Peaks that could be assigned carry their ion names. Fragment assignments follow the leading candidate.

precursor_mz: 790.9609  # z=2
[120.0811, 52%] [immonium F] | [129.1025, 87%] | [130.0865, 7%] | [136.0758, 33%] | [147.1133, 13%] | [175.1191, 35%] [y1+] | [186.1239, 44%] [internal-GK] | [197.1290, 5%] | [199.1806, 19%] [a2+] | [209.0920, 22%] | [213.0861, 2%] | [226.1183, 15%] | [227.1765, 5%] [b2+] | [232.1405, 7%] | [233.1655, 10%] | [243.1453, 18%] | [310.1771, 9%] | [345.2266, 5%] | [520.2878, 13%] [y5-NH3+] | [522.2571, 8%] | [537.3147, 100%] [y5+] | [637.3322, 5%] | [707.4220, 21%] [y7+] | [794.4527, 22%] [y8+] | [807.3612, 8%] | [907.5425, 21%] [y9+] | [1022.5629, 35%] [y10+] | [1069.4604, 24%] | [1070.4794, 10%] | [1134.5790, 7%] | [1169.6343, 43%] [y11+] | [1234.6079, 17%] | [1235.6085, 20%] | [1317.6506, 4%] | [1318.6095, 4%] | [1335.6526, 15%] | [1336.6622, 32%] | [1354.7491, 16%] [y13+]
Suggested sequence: LLGKFDLSGIPPAPR, 0.99
Mods: none
Chemical formula: C74H121N19O19
Calculated mass: 1579.9086 Da
Mass error: -0.9 ppm
Explained intensity: 52%
Bonds covered: 8 of 14
From protein: Glucose-regulated protein 78 (LMXM_28_1200, E9AZT9)
Organism: Leishmania mexicana
Order taken from the database: G3-K4, G9-I10, P11-P14

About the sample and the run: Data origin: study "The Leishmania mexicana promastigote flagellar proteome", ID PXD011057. The sample was prepared from Leishmania mexicana MHOM/GT/2001/U1103. The study defines the protein composition of the Leishmania mexicana promastigote flagellum. Promastigotes were deflagellated by calcium shock and mechanical shearing; isolated flagella and deflagellated cell bodies were each split into detergent-soluble and detergent-insoluble fractions, and the four fractions were compared by label-free spectral index quantitation (SINQ) to find proteins enriched in each. Sample details: run type: fraction series; time: promastigote stage; material: deflagellated cell bodies; extract: detergent-soluble (1% octylglucoside supernatant); fraction: gel slice 3. Enzyme used for proteolysis: trypsin. Measurements were performed with Q Exactive as the instrument.